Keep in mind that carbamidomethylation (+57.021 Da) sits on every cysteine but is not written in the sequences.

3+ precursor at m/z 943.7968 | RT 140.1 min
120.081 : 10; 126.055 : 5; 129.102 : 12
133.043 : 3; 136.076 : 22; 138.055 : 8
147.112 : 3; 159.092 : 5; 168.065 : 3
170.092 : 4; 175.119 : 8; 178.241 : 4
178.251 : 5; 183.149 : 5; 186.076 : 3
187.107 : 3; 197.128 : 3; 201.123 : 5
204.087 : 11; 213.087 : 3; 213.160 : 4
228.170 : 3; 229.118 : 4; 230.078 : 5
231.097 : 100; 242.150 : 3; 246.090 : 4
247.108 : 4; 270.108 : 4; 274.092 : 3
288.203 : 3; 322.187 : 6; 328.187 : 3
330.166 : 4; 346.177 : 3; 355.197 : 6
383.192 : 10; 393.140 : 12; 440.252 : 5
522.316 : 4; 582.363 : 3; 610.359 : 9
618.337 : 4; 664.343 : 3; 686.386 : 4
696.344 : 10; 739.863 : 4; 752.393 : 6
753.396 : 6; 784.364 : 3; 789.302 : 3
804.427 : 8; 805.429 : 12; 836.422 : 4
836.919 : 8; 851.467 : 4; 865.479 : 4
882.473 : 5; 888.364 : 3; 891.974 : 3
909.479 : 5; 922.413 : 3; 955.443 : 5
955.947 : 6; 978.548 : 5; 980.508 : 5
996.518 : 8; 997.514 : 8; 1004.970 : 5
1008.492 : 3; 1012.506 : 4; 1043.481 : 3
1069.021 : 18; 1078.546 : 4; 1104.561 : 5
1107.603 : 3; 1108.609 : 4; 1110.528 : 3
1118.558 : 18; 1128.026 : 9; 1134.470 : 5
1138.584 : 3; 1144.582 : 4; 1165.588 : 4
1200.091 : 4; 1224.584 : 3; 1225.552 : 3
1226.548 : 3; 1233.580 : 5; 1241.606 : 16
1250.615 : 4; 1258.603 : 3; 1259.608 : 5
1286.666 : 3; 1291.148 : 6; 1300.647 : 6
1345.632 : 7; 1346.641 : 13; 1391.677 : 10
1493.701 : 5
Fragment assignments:
y2	231.097
Imm-Y	136.076
b19(2+)	1069.021
b20(2+)	1118.558
b22-H2O(2+)	1241.606
int. PDGL	383.192
b6	610.359
b23-H2O(2+)	1291.148
int. GLPS	355.197
b4	440.252
b21(2+)	1200.091
b22(2+)	1250.615
int. PDG	270.108
b12(2+)	618.337
y3	330.166
b9	865.479
b11 M+1	1108.609
b2	228.170
y2-H2O	213.087
y19(2+)	1110.528
b11	1107.603
a6	582.363
Hits:
1) KVPDGLPSALEQLYMEHNNVYTVPD 99%
Mods: none
Chemical formula: C126H193N31O41S
Calculated mass: 2828.3691 Da
Intensity explained: 39%
Cleavages seen: 11 of 24
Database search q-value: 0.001
Protein match: Fibromodulin (FMOD, Q06828)
Species: Homo sapiens
Precursor neutral mass: 2828.369 Da

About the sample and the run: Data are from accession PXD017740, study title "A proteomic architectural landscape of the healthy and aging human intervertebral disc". This one is from Homo sapiens. Sample details: material: intervertebral disc; extract: 4M guanidine hydrochloride extract, tryptic peptides; fraction: high pH reversed-phase fraction 2. Enzyme used for proteolysis: trypsin. The spectra come from Orbitrap Fusion Lumos, and fragmentation was by HCD.